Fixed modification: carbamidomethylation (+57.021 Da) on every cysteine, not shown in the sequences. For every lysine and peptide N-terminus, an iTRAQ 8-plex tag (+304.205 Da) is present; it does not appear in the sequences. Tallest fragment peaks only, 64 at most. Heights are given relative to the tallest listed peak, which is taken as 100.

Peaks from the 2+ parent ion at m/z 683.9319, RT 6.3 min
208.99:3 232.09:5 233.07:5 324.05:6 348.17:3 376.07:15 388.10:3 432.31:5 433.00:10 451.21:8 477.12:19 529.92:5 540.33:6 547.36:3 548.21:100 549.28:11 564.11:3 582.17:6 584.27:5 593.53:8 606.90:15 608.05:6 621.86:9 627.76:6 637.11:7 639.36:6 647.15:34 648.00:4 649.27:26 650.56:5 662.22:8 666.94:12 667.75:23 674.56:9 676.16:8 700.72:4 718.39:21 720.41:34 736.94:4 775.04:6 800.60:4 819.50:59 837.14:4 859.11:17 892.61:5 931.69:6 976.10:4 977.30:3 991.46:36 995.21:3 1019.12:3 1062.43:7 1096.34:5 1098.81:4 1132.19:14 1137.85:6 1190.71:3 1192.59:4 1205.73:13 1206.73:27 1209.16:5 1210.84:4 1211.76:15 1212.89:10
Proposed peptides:
1. ATAVATPK | 99%
Theoretical neutral mass: 1365.8441 Da
Precursor error: +3.7 ppm
Intensity explained: 51%
Backbone bonds with an ion: 6 of 7
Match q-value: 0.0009
Source protein: Cytochrome b-c1 complex subunit 1, mitochondrial (COR1, P07256)
Species: Saccharomyces cerevisiae
Matched peaks: [(548.21, "y2 or b3"), (819.50, "y5"), (991.46, "y7"), (647.15, "b4"), (720.41, "y4"), (649.27, "y3"), (718.39, "b5"), (477.12, "b2"), (376.07, "b1"), (433.00, "y1-H2O"), (674.56, "precursor-H2O²⁺"), (451.21, "y1"), (648.00, "b4 iso1"), (348.17, "a1")]

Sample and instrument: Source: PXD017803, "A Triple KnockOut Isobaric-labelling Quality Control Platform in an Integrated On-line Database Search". This one is from Saccharomyces cerevisiae. Protease used: trypsin. MS2 fragmentation method: CID. Expect fragment mass errors of up to 0.5 m/z.